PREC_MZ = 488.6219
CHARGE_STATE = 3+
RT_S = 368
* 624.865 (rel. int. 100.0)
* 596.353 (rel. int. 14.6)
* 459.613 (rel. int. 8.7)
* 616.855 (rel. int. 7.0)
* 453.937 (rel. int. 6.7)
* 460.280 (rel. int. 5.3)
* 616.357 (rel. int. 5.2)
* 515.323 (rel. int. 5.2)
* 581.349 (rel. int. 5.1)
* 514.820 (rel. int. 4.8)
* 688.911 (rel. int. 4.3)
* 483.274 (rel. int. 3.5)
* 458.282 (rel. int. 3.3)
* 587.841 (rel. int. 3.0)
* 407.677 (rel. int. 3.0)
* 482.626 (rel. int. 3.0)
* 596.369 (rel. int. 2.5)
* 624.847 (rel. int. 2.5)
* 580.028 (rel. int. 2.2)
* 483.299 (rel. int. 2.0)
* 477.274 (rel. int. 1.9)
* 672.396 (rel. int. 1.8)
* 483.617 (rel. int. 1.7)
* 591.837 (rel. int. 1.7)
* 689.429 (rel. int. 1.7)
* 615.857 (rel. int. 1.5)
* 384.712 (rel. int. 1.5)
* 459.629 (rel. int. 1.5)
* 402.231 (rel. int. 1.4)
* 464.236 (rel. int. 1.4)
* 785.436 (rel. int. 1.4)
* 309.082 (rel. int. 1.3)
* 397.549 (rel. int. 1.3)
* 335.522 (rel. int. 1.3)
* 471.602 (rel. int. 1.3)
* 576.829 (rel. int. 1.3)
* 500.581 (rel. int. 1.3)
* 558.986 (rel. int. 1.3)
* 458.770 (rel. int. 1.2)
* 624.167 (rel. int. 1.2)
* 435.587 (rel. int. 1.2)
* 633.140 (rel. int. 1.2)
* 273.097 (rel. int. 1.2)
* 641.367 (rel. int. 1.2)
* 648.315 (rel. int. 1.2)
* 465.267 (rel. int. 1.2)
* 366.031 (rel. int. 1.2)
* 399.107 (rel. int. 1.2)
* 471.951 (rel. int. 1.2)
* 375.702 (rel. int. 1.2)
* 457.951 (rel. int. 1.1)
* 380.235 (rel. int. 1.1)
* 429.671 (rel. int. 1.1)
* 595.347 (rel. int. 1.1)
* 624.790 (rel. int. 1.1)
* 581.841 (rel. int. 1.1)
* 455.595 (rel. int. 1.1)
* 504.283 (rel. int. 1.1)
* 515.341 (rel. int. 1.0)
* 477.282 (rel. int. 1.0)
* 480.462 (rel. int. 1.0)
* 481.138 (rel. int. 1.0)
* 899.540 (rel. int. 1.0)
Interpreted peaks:
- y8^2, 458.282
- y9^2, 514.820
- y10^2, 596.353
- y11^2, 624.865
- y12^2, 688.911
- y12^3, 459.613
- y7-NH3, 785.436
- y10-NH3^2, 587.841
- y11-H2O^2, 615.857
- y11-NH3^2, 616.357
- y9^2 13C, 515.323
- y11-NH3^2 13C, 616.855
Top candidate: SKGYILQAKRRGS
Confidence: fairly confident
Share of listed intensity explained: 64%
Cleavages seen: 5 of 12
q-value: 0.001
Source protein: Glutamate--cysteine ligase regulatory subunit (Gclm, O09172)
Species: Mus musculus
Measured neutral mass: 1462.844 Da

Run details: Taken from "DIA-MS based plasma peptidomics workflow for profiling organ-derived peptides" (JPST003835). The sample is from Mus musculus. Experimental condition: material: liver; extract: endogenous peptide extract. The samples were not digested with a protease. For these measurements the instrument was timsTOF HT.